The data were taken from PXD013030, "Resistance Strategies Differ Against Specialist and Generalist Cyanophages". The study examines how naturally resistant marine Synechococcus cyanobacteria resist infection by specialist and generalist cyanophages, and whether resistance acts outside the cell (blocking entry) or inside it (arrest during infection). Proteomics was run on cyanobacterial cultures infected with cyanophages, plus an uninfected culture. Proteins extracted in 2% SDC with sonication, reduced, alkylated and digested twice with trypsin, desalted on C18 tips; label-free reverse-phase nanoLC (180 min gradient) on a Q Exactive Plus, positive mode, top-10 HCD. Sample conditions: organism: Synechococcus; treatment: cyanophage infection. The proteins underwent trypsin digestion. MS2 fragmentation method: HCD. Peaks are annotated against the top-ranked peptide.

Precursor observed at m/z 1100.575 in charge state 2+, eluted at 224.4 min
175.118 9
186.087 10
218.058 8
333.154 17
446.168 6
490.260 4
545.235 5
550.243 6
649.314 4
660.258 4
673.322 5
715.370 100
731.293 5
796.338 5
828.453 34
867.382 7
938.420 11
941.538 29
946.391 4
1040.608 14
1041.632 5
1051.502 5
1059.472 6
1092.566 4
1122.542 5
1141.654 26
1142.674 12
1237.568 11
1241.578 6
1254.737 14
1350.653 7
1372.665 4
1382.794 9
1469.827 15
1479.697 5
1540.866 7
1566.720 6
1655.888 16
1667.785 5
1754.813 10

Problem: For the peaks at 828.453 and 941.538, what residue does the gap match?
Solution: Between the peaks lies a gap of 113.085, matching leucine or isoleucine (L/I), for which the residue mass is 113.084.

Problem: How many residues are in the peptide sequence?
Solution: A total of 20 residues.

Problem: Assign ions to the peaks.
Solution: 175.118: y1; 490.260: y4; 715.370: y6; 828.453: y7; 941.538: y8; 1040.608: y9; 1141.654: y10; 1254.737: y11; 1382.794: y12; 1469.827: y13; 1540.866: y14; 1655.888: y15; 218.058: b2; 446.168: b4; 545.235: b5; 660.258: b6; 731.293: b7; 946.391: b9; 1059.472: b10; 1372.665: b13; 1241.578: b12-H2O

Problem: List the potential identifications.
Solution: GC(cam)LDVDASQLTVLLPQSLDR, 90%
Probably mixed in: GQFISTSEIDALAAM(ox)VSDSNK, charge 2, m/z 1100.52; its peaks: 186.087: b2; 333.154: b3; 550.243: y5; 649.314: y6; 867.382: y8; 938.420: y9; 1051.502: y10; 1122.542: y11; 1237.568: y12; 1350.653: y13; 1479.697: y14; 1566.720: y15; 1754.813: y17